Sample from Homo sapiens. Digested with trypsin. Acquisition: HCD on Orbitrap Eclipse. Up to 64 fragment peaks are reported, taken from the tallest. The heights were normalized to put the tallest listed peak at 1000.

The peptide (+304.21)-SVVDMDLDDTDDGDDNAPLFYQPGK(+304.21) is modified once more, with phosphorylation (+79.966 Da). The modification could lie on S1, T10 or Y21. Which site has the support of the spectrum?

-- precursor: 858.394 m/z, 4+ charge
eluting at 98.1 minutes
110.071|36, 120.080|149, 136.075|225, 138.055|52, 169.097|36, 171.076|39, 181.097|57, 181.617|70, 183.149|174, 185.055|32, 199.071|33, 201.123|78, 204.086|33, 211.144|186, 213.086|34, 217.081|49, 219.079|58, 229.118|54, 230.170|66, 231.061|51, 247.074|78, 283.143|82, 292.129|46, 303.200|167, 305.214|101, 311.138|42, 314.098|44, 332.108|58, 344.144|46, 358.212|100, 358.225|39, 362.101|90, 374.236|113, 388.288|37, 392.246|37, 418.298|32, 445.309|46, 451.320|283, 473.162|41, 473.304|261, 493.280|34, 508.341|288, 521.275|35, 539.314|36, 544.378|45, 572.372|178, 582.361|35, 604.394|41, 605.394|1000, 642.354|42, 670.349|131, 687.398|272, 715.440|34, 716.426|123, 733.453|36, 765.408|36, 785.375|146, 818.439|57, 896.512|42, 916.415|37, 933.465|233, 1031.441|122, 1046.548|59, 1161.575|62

Position of the modification: S1. Written out: (+304.21)-S(+79.97)VVDMDLDDTDDGDDNAPLFYQPGK(+304.21). Modification at S1 explains b3 at 670.349, b4 at 785.375 and b6 at 1031.441; modification at T10 does not. A modification at S1 accounts for b3 at 670.349, b4 at 785.375 and b6 at 1031.441, whereas one at Y21 does not.

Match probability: 0.99
Fragment annotation:
mz,ion
120.080,imm F
136.075,imm Y
169.097,internal-AP
183.149,internal-PL-CO
199.071,internal-DT-H2O
201.123,internal-DL-CO
211.144,internal-PL
217.081,internal-DT
219.079,internal-DM-CO
229.118,internal-DL
231.061,internal-DD
247.074,internal-DM
283.143,internal-FY-CO
292.129,internal-YQ
303.200,y3^2+
305.214,intact tag
311.138,internal-FY
314.098,internal-DDT-H2O
332.108,internal-DDT
344.144,internal-DLD
358.212,internal-PLF
362.101,internal-DMD
451.320,y1
473.304,b2-H3PO4
508.341,y2
521.275,internal-PLFY
572.372,b3-H3PO4
605.394,y3
642.354,a3
670.349,b3
687.398,b4-H3PO4
715.440,y4-H2O
716.426,y4-NH3
733.453,y4
785.375,b4
818.439,b5-H3PO4
896.512,y5
916.415,b5
933.465,b6-H3PO4
1031.441,b6
1046.548,b7-H3PO4
1161.575,b8-H3PO4